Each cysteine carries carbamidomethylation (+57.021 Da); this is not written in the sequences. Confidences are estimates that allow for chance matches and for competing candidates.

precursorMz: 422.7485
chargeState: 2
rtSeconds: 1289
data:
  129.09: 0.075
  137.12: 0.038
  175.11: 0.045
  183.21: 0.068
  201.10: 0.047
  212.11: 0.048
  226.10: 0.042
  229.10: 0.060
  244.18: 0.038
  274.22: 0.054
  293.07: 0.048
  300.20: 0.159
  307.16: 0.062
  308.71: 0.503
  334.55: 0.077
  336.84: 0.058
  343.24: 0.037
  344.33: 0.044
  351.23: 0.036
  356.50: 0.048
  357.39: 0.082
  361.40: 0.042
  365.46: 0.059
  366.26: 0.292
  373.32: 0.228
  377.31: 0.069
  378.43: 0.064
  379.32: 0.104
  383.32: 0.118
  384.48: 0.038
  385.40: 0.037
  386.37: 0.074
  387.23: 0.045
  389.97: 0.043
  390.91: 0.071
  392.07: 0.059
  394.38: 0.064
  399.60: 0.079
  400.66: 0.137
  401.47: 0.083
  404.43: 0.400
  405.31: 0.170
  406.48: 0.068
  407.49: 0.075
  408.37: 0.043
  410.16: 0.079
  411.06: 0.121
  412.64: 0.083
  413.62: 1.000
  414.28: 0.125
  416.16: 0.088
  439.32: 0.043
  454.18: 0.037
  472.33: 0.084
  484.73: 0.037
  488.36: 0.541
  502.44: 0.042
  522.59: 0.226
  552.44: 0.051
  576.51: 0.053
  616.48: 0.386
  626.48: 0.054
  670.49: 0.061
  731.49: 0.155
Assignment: LDKDVVR
Conf.: 99%
Lower-ranked matches: -
Mods: none | Error: +1.2 ppm | Explained intensity: 48% | Species: Staphylococcus aureus | Precursor neutral mass: 843.482 Da
Ions assigned:
- 175.11: y1
- 274.22: y2
- 373.32: y3
- 488.36: y4
- 616.48: y5
- 308.71: y5++
- 731.49: y6
- 366.26: y6++
- 229.10: b2
- 472.33: b4
- 670.49: b6
- 201.10: a2
- 357.39: b3 or y6-H2O++
- 413.62: precursor-H2O++

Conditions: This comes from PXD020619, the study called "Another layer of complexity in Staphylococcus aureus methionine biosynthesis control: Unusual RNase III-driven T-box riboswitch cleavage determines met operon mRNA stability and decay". The sample comes from Staphylococcus aureus subsp. aureus str. Newman. For digestion, trypsin was used. Note that fragmentation was by CID. Fragment tolerance: 0.5 m/z.